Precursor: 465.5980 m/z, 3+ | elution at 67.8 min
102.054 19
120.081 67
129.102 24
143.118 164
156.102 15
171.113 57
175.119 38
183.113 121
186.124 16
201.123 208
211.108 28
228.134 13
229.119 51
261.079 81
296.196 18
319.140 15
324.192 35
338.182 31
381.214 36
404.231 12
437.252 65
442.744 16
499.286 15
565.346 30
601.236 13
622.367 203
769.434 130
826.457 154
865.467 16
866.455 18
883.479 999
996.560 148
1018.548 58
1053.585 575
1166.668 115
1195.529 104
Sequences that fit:
1. EVIGIGGFGKVYR [confident]
Formula: C65H103N17O17; Calculated mass: 1393.7718 Da; Precursor mass error: +0.3 ppm; Share of listed intensity explained: 87%; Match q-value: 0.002; From protein: Mitogen-activated protein kinase kinase kinase 11 (MAP3K11, Q16584); Position in protein: 121-133; Observed mass: 1393.772 Da; Order not fixed by the main ion series: E1-V2
Fragment annotation:
102.05: a1+
120.08: imm. F
143.12: internal IG-CO
171.11: internal IG
175.12: y1+
186.12: internal GK
201.12: a2+
211.11: b2-H2O+
228.13: internal GIG
229.12: b2+
319.14: internal GGFG
324.19: b3-H2O+
338.18: y2+
381.21: b4-H2O+
437.25: y3+
565.35: y4+
622.37: y5+
769.43: y6+
826.46: y7+
866.46: y8-NH3+
883.48: y8+
996.56: y9+
1053.59: y10+
1166.67: y11+

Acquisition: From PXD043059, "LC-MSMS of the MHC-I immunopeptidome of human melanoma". Source species: Homo sapiens. Sample details: extract: MHC class I immunoprecipitated peptides. These are peptides measured without any protease digest. The instrument was orbitrap.